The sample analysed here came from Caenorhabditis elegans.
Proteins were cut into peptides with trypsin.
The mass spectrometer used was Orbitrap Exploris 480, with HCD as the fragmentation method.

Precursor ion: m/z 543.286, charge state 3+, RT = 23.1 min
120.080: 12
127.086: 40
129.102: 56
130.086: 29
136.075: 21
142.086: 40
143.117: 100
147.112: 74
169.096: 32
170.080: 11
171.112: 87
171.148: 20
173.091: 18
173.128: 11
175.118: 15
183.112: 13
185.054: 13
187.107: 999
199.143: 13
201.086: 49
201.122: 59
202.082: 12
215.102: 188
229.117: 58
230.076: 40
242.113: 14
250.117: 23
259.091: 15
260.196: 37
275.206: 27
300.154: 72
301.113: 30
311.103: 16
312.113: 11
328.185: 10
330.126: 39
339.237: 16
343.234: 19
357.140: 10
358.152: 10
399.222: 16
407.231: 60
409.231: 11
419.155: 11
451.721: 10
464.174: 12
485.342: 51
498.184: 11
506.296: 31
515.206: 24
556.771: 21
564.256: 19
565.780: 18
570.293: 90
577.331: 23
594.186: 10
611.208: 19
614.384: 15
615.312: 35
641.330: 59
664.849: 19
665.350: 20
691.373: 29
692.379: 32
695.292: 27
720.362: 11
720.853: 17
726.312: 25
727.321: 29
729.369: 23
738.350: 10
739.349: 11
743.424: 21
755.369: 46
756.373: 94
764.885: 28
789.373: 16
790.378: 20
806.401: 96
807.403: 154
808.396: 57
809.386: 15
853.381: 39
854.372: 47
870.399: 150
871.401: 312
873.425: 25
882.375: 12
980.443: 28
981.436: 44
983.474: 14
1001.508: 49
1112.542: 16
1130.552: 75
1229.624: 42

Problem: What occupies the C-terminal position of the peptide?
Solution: Lysine, written K.

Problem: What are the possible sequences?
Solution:
1. VAEVVEEEEEPIKK, 0.99

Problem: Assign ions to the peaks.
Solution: 129.102 y1-H2O; 130.086 y1-NH3; 143.117 a2; 147.112 y1; 171.112 b2; 275.206 y2; 300.154 b3; 328.185 internal-EVV; 339.237 internal-PIK; 399.222 b4; 485.342 y4; 556.771 y9-H2O(2+); 565.780 y9(2+); 614.384 y5; 615.312 y10(2+); 664.849 y11(2+); 665.350 y11(2+) 13C; 720.362 y12-H2O(2+); 720.853 y12-NH3(2+); 729.369 y12(2+); 743.424 y6; 756.373 b7; 764.885 y13(2+); 1001.508 y8; 1112.542 y9-H2O; 1130.552 y9; 1229.624 y10

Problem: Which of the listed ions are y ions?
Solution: y1, y2, y4, y5, y6, y8, y9, y10, y11, y12 and y13.

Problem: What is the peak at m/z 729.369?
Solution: What appears at m/z 729.369 is y12(2+), namely the last 12 residues (EVVEEEEEPIKK), charge 2+.

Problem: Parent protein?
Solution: Ground-like domain-containing protein (grl-7, O18015), residues 209 to 222.

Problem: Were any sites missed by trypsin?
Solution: Number missed: 1, directly after K13.